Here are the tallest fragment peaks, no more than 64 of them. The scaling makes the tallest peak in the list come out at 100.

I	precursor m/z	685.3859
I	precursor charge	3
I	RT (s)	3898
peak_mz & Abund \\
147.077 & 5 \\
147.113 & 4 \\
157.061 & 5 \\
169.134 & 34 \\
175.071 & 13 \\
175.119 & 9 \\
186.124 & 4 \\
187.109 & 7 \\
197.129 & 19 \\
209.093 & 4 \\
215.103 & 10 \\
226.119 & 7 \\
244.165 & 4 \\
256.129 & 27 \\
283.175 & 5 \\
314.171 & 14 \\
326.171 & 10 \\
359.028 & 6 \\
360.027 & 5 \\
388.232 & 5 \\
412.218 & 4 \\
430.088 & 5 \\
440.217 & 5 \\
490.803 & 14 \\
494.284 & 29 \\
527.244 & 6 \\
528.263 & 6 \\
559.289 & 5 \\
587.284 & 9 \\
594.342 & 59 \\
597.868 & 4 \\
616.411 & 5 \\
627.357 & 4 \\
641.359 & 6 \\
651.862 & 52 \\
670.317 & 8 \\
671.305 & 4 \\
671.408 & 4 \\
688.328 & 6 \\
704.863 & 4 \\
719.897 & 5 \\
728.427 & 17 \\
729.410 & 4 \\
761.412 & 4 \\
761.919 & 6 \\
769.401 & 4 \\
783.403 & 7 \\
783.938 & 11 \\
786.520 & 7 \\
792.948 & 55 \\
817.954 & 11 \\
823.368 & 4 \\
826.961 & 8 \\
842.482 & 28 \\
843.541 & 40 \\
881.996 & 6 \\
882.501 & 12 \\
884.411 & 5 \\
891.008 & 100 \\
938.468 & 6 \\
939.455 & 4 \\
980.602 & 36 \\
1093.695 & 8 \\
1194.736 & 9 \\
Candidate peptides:
- SSVPVENFTIHGGLSRILK [very strong, 99%]
Modified residues: none | Calculated monoisotopic mass: 2053.1320 Da | Matched intensity: 67% | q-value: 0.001 | Protein's organism: Mus musculus | Neutral mass: 2053.136 Da | Order not shown by the fragments: G13-L14, S15-L18
Fragment matches:
147.077: a2
147.113: y1
157.061: b2-H2O
169.134: int. VP-CO
175.071: b2
187.109: int. SV
197.129: int. VP
256.129: b3-H2O
326.171: int. PVE
440.217: int. PVEN
490.803: y9++
587.284: int. PVENF
594.342: y16+++
597.868: y11++
616.411: y5
671.408: y12++
688.328: int. PVENFT
728.427: y13++
783.938: y14-H2O++
786.520: y7
792.948: y14++
842.482: y15++
843.541: y8
881.996: y16-H2O++
882.501: y16-NH3++
891.008: y16++
980.602: y9
1093.695: y10
1194.736: y11

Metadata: Sample species: Mus musculus. Experimental condition: strain: NRAS-mutated mouse melanoma cells; material: cultured melanoma cells; medium: HAM F-12 with 10% fetal bovine serum; extract: anti-ARAF immunoprecipitation, on-bead tryptic digest. Enzyme used for proteolysis: trypsin. These are HCD spectra acquired on Q Exactive HF-X.